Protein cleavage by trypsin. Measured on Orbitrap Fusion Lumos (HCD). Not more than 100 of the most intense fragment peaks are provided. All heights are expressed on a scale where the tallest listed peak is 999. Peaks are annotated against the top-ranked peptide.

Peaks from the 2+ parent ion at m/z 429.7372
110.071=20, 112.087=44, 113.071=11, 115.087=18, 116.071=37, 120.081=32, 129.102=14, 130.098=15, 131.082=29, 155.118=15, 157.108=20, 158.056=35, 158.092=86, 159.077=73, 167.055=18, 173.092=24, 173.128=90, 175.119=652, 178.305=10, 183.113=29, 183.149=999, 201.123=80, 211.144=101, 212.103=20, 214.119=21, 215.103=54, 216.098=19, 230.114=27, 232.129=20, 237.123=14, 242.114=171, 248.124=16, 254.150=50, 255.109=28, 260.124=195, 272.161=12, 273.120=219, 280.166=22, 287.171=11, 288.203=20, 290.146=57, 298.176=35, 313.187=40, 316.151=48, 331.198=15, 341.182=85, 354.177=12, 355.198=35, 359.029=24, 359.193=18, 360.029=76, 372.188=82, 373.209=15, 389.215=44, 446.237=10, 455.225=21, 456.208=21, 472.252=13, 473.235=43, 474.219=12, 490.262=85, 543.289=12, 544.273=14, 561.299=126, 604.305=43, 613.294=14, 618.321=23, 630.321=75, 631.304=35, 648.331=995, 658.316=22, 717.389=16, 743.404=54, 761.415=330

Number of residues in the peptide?
8 amino acid residues.

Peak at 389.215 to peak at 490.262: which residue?
Subtraction gives 101.047, which matches the residue mass of threonine (T) (101.048).

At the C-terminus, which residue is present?
The residue is arginine (R).

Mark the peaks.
[(183.149, "a2+"), (648.331, "y6+"), (175.119, "y1+"), (761.415, "y7+"), (273.120, "y2-NH3+"), (260.124, "internal SAT"), (242.114, "internal SAT-H2O"), (561.299, "y5+"), (211.144, "b2+"), (173.128, "internal IS-CO"), (158.092, "y1-NH3+"), (490.262, "y4+"), (372.188, "y3-NH3+"), (201.123, "internal IS"), (630.321, "y6-H2O+"), (159.077, "internal SA"), (290.146, "y2+"), (215.103, "internal VD"), (743.404, "y7-H2O+"), (254.150, "internal ISA-H2O"), (316.151, "internal TVD"), (112.087, "imm(R-NH3)"), (389.215, "y3+"), (473.235, "y4-NH3+"), (631.304, "y6-NH3+"), (298.176, "b3+"), (183.113, "internal IS-H2O"), (131.082, "internal SA-CO"), (173.092, "internal AT"), (280.166, "b3-H2O+"), (157.108, "y1-H2O+"), (359.193, "internal SATV"), (373.209, "internal ISAT"), (237.123, "y4-NH3++"), (544.273, "y5-NH3+"), (472.252, "y4-H2O+"), (272.161, "internal ISA"), (543.289, "y5-H2O+")]

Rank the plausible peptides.
1. PISATVDR: high